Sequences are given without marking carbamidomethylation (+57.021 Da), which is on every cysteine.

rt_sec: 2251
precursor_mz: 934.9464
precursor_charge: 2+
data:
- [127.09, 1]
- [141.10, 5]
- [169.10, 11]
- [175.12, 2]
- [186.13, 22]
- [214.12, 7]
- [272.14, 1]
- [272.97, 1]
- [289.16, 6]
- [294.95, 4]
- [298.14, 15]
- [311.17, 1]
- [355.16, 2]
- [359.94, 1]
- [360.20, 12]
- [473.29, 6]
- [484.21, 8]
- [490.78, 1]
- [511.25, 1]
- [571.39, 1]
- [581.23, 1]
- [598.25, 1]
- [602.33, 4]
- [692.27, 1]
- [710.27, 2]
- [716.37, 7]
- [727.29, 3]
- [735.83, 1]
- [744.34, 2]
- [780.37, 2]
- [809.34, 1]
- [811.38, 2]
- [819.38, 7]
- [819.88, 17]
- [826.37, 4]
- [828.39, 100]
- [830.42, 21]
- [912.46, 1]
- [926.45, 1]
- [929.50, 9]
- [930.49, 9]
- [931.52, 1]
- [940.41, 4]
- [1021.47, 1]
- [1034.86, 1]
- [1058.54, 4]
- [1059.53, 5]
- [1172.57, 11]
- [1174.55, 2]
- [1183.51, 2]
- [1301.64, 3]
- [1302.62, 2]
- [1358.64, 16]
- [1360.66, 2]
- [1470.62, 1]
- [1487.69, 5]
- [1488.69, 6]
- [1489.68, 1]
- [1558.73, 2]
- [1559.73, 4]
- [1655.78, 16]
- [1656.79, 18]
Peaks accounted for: 828.39 -> y15^2, 186.13 -> a2, 830.42 -> y7, 1656.79 -> y15 M+1, 819.88 -> y15-NH3^2, 1655.78 -> y15, 1358.64 -> y12, 298.14 -> internal PAE, 360.20 -> y3, 1172.57 -> y10, 169.10 -> internal PA, 929.50 -> y8, 484.21 -> internal PAEGE, 214.12 -> b2, 819.38 -> y15-H2O^2, 716.37 -> y6, 473.29 -> y4, 289.16 -> y2, 1488.69 -> y13 M+1, 141.10 -> internal PA-CO, 1487.69 -> y13, 1059.53 -> y9 M+1, 602.33 -> y5, 1058.54 -> y9, 1559.73 -> y14 M+1, 940.41 -> b9, 175.12 -> y1, 1558.73 -> y14, 744.34 -> y13^2, 355.16 -> internal PAEG, 912.46 -> y8-NH3, 311.17 -> b3, 598.25 -> internal PAEGEN, 735.83 -> y13-NH3^2, 272.14 -> y2-NH3, 1021.47 -> b10-H2O, 511.25 -> b5
Match: NVPAEGENEVNNELANR
ID confidence: 0.99
Alternative assignments: none found
PTMs: none
Formula: C75H121N25O31
Calculated monoisotopic mass: 1867.8660 Da
Precursor error: +6.5 ppm
Intensity explained: 87%
Bonds covered: 14 of 16
Protein's organism: Homo sapiens
Neutral mass: 1867.878 Da

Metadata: The specimen is from Homo sapiens. Fragmentation | HCD.